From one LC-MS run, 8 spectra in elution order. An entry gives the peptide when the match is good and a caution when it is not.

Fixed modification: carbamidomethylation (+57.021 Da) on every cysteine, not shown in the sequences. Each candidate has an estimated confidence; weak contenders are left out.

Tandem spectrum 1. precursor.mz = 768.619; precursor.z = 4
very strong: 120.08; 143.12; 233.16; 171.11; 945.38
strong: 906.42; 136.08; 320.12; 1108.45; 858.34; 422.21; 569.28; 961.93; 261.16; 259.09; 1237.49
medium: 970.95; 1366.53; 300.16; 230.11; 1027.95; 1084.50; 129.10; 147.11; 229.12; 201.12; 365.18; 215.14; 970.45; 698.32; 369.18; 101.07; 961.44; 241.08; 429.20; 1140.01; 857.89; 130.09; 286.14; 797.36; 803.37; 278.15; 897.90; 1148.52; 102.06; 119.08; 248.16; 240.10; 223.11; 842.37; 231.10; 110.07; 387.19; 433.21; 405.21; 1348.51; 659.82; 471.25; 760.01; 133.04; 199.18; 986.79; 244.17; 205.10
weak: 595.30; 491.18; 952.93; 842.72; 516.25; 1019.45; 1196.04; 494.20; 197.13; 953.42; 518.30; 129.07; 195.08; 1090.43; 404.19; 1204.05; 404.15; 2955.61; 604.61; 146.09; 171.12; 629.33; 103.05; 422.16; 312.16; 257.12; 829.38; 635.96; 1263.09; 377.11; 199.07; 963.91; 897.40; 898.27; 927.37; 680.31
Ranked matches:
  IFGDLTQQLDQPGHSDEQRERENETK selected as M+1	99%
Bond coverage: 14 of 25 | Protein's organism: Mus musculus
Explained peaks: 101.07 -> Imm-Q; 102.06 -> Imm-E; 110.07 -> Imm-H; 120.08 -> Imm-F; 129.10 -> y1-H2O+; 130.09 -> y1-NH3+; 147.11 -> y1+; 233.16 -> a2+; 248.16 -> y2+; 261.16 -> b2+; 286.14 -> internal GDL; 320.12 -> internal FGD; 387.19 -> internal GDLT; 405.21 -> a4+; 433.21 -> b4+; 471.25 -> internal LTQQ; 494.20 -> internal PGHSD; 595.30 -> y9++; 604.61 -> y15+++; 629.33 -> b6-H2O+; 659.82 -> y10++; 829.38 -> y13++; 857.89 -> y14++; 897.40 -> y15-H2O++; 897.90 -> y15-NH3++; 906.42 -> y15++; 961.44 -> y16-H2O++; 961.93 -> y16-NH3++; 970.45 -> y16++; 970.95 -> y16++ M+1; 1019.45 -> y17-NH3++; 1027.95 -> y17++; 1084.50 -> y18++; 1140.01 -> y19-NH3++; 1148.52 -> y19++; 1204.05 -> y20-NH3++; 1263.09 -> y21++

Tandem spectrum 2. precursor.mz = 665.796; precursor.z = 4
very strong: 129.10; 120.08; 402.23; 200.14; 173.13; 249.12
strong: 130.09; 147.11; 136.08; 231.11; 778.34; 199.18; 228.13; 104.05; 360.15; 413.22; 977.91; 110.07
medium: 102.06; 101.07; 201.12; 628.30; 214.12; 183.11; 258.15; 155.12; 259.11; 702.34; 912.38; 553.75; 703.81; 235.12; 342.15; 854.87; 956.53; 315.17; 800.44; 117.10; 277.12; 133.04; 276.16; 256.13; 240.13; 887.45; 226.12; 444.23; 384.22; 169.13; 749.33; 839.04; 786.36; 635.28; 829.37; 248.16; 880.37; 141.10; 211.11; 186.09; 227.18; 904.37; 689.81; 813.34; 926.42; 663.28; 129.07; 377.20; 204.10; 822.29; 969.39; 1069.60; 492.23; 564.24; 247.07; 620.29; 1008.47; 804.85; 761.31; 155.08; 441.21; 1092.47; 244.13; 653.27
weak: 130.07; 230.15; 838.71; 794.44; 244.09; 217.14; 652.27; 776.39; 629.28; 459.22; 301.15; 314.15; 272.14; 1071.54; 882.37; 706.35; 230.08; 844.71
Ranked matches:
  EFTVNIMDTCERCDGKGNEPGTK selected as M+2	85%
  EFTVN(deam)IMDTCERCDGKGNEPGTK selected as M+1	5%
Either deamidation, or the instrument picked a heavier isotope.
Bond coverage: 9 of 22 | Protein's organism: Mus musculus
Explained peaks (top candidate): 102.06 -> a1+; 104.05 -> Imm-M; 120.08 -> Imm-F; 129.10 -> y1-H2O+; 130.09 -> y1-NH3+; 133.04 -> Imm-C(cam); 147.11 -> y1+; 230.15 -> y2-H2O+; 248.16 -> y2+; 249.12 -> a2+; 256.13 -> internal PGT; 259.11 -> b2-H2O+; 277.12 -> b2+; 315.17 -> internal TVN; 360.15 -> b3-H2O+; 384.22 -> y4-H2O+; 402.23 -> y4+; 444.23 -> y9++; 459.22 -> b4-H2O+; 652.27 -> y17+++; 702.34 -> y7+; 854.87 -> y15++; 887.45 -> y9+; 912.38 -> y16++; 969.39 -> y17-NH3++; 977.91 -> y17++

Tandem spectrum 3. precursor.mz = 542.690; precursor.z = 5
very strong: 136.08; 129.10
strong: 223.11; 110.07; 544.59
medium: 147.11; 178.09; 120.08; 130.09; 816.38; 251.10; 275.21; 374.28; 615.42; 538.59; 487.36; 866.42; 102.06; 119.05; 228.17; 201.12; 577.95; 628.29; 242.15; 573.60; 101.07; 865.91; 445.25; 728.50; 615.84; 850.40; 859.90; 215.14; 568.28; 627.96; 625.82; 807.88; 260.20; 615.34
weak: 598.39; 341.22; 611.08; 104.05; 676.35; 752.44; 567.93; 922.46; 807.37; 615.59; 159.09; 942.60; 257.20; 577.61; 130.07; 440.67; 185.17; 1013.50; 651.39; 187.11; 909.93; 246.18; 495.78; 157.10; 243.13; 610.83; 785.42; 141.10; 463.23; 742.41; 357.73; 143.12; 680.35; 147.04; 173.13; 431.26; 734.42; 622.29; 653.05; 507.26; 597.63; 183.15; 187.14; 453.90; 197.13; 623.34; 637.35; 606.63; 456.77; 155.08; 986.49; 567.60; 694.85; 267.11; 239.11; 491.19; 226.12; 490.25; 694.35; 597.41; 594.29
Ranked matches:
  YSPQRVGLTHTMEHEDVIQIVKK selected as M+1	90%
Bond coverage: 10 of 22 | Protein's organism: Mus musculus
Explained peaks: 101.07 -> Imm-Q; 102.06 -> Imm-E; 104.05 -> Imm-M; 110.07 -> Imm-H; 129.10 -> y1-H2O+; 130.09 -> y1-NH3+; 136.08 -> Imm-Y; 147.11 -> y1+; 223.11 -> a2+; 251.10 -> b2+; 257.20 -> y2-H2O+; 275.21 -> y2+; 341.22 -> internal VIQ; 374.28 -> y3+; 487.36 -> y4+; 598.39 -> y5-NH3+; 615.42 -> y5+; 627.96 -> b16+++; 628.29 -> b16+++ M+1; 651.39 -> internal PQRVGL; 728.50 -> y6+; 785.42 -> y13++; 942.60 -> y8+

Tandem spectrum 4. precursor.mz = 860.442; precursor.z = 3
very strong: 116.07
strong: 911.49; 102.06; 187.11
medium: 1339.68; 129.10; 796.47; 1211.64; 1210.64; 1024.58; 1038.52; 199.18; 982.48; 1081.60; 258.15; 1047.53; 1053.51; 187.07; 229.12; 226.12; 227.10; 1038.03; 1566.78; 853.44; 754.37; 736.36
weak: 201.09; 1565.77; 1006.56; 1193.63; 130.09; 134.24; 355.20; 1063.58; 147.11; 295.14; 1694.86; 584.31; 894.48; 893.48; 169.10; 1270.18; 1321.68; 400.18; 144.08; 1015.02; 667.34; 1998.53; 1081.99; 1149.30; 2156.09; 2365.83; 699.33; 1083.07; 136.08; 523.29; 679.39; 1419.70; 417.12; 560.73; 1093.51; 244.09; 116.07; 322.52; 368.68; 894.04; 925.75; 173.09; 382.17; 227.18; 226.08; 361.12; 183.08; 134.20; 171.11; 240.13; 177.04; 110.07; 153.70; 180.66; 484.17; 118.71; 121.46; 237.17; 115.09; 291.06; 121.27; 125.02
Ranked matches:
  ENAIRIVDLGEEPEKPAGSSVEAAP selected as M+1	99%
Bond coverage: 12 of 24 | Protein's organism: Mus musculus
Explained peaks: 102.06 -> a1+; 116.07 -> y1+; 169.10 -> y2-H2O+; 171.11 -> internal LG; 173.09 -> internal EA-CO; 183.08 -> internal EA-H2O; 187.07 -> internal GE; 187.11 -> y2+; 201.09 -> internal EA; 226.08 -> b2-H2O+; 226.12 -> internal PAG; 227.10 -> internal EP; 229.12 -> internal DL; 240.13 -> y3-H2O+; 244.09 -> b2+; 258.15 -> y3+; 355.20 -> internal PEK; 400.18 -> internal PAGSS; 584.31 -> b5+; 679.39 -> b6-H2O+; 699.33 -> y8-H2O+; 796.47 -> b7+; 893.48 -> b8-H2O+; 894.48 -> b8-H2O+ M+1; 911.49 -> b8+; 1006.56 -> b9-H2O+; 1024.58 -> b9+; 1038.03 -> b20-H2O++; 1038.52 -> b20-NH3++; 1063.58 -> b10-H2O+; 1081.60 -> b10+; 1210.64 -> b11+; 1211.64 -> b11+ M+1; 1321.68 -> b12-H2O+; 1339.68 -> b12+; 1419.70 -> b13-NH3+; 1565.77 -> b14+; 1566.78 -> b14+ M+1

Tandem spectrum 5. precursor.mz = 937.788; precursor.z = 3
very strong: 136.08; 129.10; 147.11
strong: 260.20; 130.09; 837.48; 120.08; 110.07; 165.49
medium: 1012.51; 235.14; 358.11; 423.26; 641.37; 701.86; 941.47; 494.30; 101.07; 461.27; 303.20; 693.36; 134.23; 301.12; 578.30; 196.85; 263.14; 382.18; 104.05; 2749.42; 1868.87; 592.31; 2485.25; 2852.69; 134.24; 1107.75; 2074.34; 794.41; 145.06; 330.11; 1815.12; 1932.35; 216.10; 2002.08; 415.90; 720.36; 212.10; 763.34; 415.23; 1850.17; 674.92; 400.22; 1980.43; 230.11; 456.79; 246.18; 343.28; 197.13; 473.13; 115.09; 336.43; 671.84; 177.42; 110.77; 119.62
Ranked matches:
  VYSTNGLTTQTMGASGQTAFTTMGTGVK selected as M+1	85%
  VYSTN(deam)GLTTQTMGASGQTAFTTMGTGVK	5%
Either deamidation, or the instrument picked a heavier isotope.
Bond coverage: 10 of 27 | Protein's organism: Mus musculus
Explained peaks (top candidate): 101.07 -> Imm-Q; 104.05 -> Imm-M; 120.08 -> Imm-F; 129.10 -> y1-H2O+; 130.09 -> y1-NH3+; 136.08 -> Imm-Y; 147.11 -> y1+; 216.10 -> internal GAS; 235.14 -> a2+; 246.18 -> y2+; 263.14 -> b2+; 303.20 -> y3+; 461.27 -> y5+; 592.31 -> y6+; 693.36 -> y7+; 794.41 -> y8+; 941.47 -> y9+; 1012.51 -> y10+

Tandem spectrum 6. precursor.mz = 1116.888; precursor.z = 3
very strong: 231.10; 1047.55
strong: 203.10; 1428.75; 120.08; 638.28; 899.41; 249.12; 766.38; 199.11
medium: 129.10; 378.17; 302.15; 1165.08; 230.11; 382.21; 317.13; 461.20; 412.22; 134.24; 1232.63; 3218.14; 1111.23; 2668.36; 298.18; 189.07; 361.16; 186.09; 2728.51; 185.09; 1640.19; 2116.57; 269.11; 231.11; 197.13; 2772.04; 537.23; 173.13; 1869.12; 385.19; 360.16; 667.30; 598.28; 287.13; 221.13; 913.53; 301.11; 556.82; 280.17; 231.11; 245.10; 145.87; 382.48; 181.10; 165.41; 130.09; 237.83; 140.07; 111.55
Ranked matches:
  TEFTQGMILPTVNGESVDPVGQPALKTETCK selected as M+1	80%
  TEFTQGMILPTVN(deam)GESVDPVGQPALKTETCK	10%
Either deamidation, or the instrument picked a heavier isotope.
Protein's organism: Mus musculus
Explained peaks (top candidate): 120.08 -> Imm-F; 129.10 -> y1-H2O+; 130.09 -> y1-NH3+; 181.10 -> internal PT-H2O; 186.09 -> internal QG; 189.07 -> internal GM; 197.13 -> internal PV; 199.11 -> internal PT; 203.10 -> a2+; 221.13 -> internal FT-CO; 230.11 -> internal TQ; 231.10 -> b2+; 231.11 -> internal FT-H2O; 249.12 -> internal FT; 280.17 -> internal PTV-H2O; 287.13 -> internal TQG; 298.18 -> internal PTV; 301.11 -> internal NGE; 302.15 -> internal GMI; 317.13 -> internal QGM; 360.16 -> b3-H2O+; 378.17 -> b3+; 382.21 -> internal PVGQ; 412.22 -> internal PTVN; 461.20 -> b4-H2O+; 537.23 -> y4+; 598.28 -> internal PTVNGE; 638.28 -> y5+; 766.38 -> y6+; 1047.55 -> y9+; 1232.63 -> y11+; 1428.75 -> y13+

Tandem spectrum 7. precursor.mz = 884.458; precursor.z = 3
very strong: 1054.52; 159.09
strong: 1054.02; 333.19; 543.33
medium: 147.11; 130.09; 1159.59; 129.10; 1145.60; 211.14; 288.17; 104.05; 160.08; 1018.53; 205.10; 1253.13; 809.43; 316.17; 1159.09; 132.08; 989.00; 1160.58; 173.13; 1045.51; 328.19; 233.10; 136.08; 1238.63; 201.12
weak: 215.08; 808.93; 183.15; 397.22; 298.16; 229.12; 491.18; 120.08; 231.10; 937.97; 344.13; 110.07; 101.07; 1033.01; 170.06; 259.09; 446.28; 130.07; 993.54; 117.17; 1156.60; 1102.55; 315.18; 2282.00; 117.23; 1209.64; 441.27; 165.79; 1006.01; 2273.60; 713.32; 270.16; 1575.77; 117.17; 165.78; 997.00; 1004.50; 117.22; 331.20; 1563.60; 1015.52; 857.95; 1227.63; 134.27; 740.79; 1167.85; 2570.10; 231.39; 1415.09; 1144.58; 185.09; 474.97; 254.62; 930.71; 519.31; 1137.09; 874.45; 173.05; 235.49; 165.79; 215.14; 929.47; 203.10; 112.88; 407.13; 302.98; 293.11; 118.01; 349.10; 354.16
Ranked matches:
  MTEELETLRSSSLGSRTLDPLWK selected as M+2	90%
Bond coverage: 6 of 22 | Protein's organism: Mus musculus
Explained peaks: 104.05 -> Imm-M; 129.10 -> y1-H2O+; 130.09 -> y1-NH3+; 147.11 -> y1+; 159.09 -> Imm-W; 173.13 -> internal SL-CO; 183.15 -> internal PL-CO; 201.12 -> internal SL; 203.10 -> internal TE-CO; 205.10 -> a2+; 211.14 -> internal PL; 215.08 -> b2-H2O+; 215.14 -> internal TL; 229.12 -> internal LD; 231.10 -> internal TE; 233.10 -> b2+; 259.09 -> internal EE; 315.18 -> y2-H2O+; 316.17 -> y2-NH3+; 333.19 -> y2+; 344.13 -> b3-H2O+; 397.22 -> internal PLW; 446.28 -> y3+; 491.18 -> b4+; 543.33 -> y4+; 1045.51 -> b19-NH3++; 1054.02 -> b19++; 1054.52 -> b19++ M+1; 1102.55 -> b20++; 1159.09 -> b21++; 1159.59 -> b21++ M+1

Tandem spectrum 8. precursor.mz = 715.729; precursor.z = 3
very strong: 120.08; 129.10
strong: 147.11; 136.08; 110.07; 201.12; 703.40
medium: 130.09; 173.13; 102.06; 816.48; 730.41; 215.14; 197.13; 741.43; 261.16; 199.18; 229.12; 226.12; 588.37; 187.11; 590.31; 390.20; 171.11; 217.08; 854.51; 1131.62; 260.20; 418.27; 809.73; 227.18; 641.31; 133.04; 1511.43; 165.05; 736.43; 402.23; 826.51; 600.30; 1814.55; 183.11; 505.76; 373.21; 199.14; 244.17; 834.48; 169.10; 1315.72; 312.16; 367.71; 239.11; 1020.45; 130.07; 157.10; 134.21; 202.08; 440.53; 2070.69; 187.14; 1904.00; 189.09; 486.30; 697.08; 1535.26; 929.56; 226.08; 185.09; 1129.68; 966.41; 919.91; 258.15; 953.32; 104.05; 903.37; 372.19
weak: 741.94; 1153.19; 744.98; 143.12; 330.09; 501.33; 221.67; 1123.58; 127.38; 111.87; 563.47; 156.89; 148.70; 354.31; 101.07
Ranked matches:
  IGFCPPRLVTADIITVENK selected as M+2	99%
Bond coverage: 8 of 18 | Protein's organism: Mus musculus
Explained peaks: 102.06 -> Imm-E; 120.08 -> Imm-F; 129.10 -> y1-H2O+; 130.09 -> y1-NH3+; 133.04 -> Imm-C(cam); 143.12 -> a2+; 147.11 -> y1+; 171.11 -> b2+; 261.16 -> y2+; 372.19 -> y3-H2O+; 390.20 -> y3+; 590.31 -> y5+; 703.40 -> y6+; 736.43 -> y13++; 816.48 -> y7+

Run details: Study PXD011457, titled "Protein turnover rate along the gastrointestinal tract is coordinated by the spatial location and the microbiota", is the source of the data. The sample originates from Mus musculus. Sample details: fraction: SAX fraction pH 3. Proteins were digested with trypsin. Which fragmentation method? HCD.